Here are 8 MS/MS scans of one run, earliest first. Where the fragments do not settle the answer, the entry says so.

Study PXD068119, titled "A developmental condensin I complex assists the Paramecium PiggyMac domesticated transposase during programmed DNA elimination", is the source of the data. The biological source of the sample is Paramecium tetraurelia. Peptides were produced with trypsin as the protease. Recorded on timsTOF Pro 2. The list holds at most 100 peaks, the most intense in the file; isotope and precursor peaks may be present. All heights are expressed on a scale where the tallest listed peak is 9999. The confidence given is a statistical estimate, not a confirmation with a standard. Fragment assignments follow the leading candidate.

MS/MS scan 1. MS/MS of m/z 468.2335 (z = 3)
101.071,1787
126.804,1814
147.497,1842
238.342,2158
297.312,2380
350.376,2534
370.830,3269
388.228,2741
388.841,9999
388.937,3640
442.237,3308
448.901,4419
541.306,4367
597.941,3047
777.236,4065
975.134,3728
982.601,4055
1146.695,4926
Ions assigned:
388.228 y3
442.237 b4
541.306 b5
ID: RAVDVNAC(+57.02)EVNR
Probability: 0.90
Not ruled out: none in contention
Calculated monoisotopic mass: 1401.6783 Da
Precursor error: +0.3 ppm
Share of listed intensity explained: 16%
Protein: Coronin (GSPATT00002623001, A0DQA6)
Observed mass: 1401.679 Da

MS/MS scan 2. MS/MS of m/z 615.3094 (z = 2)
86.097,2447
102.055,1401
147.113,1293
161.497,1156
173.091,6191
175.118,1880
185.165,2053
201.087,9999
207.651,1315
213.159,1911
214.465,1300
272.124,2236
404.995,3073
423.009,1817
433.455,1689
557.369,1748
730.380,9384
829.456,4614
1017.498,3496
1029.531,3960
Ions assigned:
86.097 imm L/I
102.055 imm E
173.091 a2
175.118 y1
201.087 b2
272.124 b3
730.380 y6
829.456 y7
1029.531 y9
ID: AEAEVNQAELR
Probability: 0.99
Not ruled out: none in contention
Calculated monoisotopic mass: 1228.6048 Da
Precursor error: -0.4 ppm
Share of listed intensity explained: 67%
Observed mass: 1228.604 Da

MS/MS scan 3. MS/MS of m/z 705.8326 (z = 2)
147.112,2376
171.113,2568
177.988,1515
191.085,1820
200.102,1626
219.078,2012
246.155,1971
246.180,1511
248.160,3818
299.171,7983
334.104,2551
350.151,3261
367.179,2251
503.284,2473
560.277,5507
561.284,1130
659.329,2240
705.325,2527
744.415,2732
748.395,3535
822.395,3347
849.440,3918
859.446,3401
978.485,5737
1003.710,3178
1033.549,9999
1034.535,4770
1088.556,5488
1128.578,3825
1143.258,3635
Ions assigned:
147.112 y1
191.085 a2
219.078 b2
334.104 b3
748.395 y7
849.440 y8
978.485 y9
1128.578 y11-64
ID: M(+15.99)ADVETGAVM(+15.99)NLK
Probability: 0.99
Not ruled out: none in contention
Calculated monoisotopic mass: 1409.6531 Da
Precursor error: -1.7 ppm
Share of listed intensity explained: 25%
Observed mass: 1409.651 Da

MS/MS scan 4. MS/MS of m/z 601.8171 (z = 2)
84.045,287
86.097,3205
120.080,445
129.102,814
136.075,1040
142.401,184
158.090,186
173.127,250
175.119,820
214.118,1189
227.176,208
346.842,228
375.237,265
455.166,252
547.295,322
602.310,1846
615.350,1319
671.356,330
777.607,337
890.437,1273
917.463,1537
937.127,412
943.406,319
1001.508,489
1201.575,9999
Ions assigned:
84.045 imm Q-17
120.080 imm F
158.090 y1-17
175.119 y1
214.118 b2
547.295 y4
890.437 y7
ID: VNVTQNPFQR
Probability: 0.90
Not ruled out: none in contention
Calculated monoisotopic mass: 1201.6204 Da
Precursor error: -0.6 ppm
Share of listed intensity explained: 16%
Observed mass: 1201.620 Da

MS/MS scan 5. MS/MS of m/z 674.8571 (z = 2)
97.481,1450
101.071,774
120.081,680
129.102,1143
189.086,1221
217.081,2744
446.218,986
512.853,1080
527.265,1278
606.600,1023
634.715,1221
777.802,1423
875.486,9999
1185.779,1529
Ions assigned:
189.086 a2
217.081 b2
875.486 y8
ID: SESGITTINALSR
Probability: 0.60
Not ruled out: none in contention
Observed mass: 1347.700 Da

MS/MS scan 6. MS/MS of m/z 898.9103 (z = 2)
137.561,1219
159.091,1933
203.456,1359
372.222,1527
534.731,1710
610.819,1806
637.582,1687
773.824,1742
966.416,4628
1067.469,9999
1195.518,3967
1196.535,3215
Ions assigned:
159.091 imm W
966.416 y9
1067.469 y10
1195.518 y11
ID: TSWNLQTGGANFC(+57.02)GQR
Probability: 0.60
Not ruled out: none in contention
Observed mass: 1795.806 Da

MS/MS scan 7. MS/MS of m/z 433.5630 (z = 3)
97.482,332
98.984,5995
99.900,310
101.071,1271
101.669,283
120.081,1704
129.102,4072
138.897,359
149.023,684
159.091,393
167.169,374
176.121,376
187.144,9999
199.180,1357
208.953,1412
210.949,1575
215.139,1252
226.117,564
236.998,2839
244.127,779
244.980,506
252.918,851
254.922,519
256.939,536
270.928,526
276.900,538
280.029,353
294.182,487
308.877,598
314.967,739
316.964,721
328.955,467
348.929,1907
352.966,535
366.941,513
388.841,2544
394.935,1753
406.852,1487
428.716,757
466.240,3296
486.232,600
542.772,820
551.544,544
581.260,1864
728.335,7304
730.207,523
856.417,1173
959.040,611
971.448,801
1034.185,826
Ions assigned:
120.081 imm F
187.144 a2
215.139 b2
244.127 internal DK
428.716 y7^2+
466.240 y4
486.232 y8^2+
542.772 y9^2+
581.260 y5
728.335 y6
856.417 y7
971.448 y8
ID: TIIDKFDGFSR
Probability: 0.99
Not ruled out: none in contention
Calculated monoisotopic mass: 1297.6667 Da
Precursor error: +0.4 ppm
Share of listed intensity explained: 43%
Observed mass: 1297.667 Da

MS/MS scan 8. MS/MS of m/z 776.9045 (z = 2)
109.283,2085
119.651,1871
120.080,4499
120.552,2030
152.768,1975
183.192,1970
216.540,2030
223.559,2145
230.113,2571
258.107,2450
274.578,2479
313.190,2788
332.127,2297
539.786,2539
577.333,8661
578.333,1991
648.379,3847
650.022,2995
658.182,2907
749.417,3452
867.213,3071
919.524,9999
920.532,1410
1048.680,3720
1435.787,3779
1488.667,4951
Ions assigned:
120.080 imm F
230.113 a2
258.107 b2
577.333 y5
578.333 y5 M+1
749.417 y7
919.524 y9
920.532 y9 M+1
ID: QEFTQGLTAPVSFK
Probability: 0.90
Not ruled out: none in contention
Calculated monoisotopic mass: 1551.7933 Da
Precursor error: +0.7 ppm
Share of listed intensity explained: 41%
Observed mass: 1551.794 Da